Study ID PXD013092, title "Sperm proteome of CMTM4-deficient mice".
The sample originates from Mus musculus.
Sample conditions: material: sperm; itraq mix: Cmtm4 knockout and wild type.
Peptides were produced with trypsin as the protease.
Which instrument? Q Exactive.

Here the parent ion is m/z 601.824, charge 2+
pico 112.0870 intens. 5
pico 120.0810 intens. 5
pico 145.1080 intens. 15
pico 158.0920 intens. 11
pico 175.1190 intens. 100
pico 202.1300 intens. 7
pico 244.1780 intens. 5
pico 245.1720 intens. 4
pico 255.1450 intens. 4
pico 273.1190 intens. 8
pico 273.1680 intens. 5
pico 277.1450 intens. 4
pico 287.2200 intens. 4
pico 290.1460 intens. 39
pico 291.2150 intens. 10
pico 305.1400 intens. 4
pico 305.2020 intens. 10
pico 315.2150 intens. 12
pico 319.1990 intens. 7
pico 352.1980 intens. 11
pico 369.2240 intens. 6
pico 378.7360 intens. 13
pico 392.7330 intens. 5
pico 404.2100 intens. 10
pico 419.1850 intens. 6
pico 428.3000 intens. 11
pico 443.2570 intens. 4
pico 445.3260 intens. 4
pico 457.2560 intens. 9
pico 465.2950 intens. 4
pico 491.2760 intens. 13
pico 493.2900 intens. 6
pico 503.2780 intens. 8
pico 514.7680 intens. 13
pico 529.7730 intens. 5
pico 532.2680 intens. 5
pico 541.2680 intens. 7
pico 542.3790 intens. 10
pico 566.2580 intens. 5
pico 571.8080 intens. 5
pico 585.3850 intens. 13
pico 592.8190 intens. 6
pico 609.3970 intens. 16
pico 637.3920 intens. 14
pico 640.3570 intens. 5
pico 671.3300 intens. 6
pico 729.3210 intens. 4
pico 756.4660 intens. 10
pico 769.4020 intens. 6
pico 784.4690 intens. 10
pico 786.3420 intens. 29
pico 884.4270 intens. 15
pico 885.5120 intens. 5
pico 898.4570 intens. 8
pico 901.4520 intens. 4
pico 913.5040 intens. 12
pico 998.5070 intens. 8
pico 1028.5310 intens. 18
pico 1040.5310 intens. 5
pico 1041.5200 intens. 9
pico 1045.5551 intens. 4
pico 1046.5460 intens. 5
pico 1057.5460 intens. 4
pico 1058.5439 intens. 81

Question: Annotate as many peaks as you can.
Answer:
| m/z | ion |
|---|---|
| 175.1190 | y1 |
| 290.1460 | y2 |
| 419.1850 | y3 |
| 566.2580 | y4 |
| 729.3210 | y5 |
| 786.3420 | y6 |
| 637.3920 | b3 |
| 392.7330 | b4++ |
| 913.5040 | b5 |
| 457.2560 | b5++ |
| 1028.5310 | b6 |
| 514.7680 | b6++ |
| 158.0920 | y1-NH3 |
| 273.1190 | y2-NH3 |
| 609.3970 | a3 |
| 885.5120 | a5 |
| 592.8190 | prec-H2O++ |
| 112.0870 | immonium R-NH3 |
| 120.0810 | immonium F |
| 145.1080 | tag ion |

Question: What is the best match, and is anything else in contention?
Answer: [+144.1021]-K[+144.1021]GYFEDR
Confidence: 99%

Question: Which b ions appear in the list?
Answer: b3, b4, b5 and b6.

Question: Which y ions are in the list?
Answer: y1, y2, y3, y4, y5 and y6.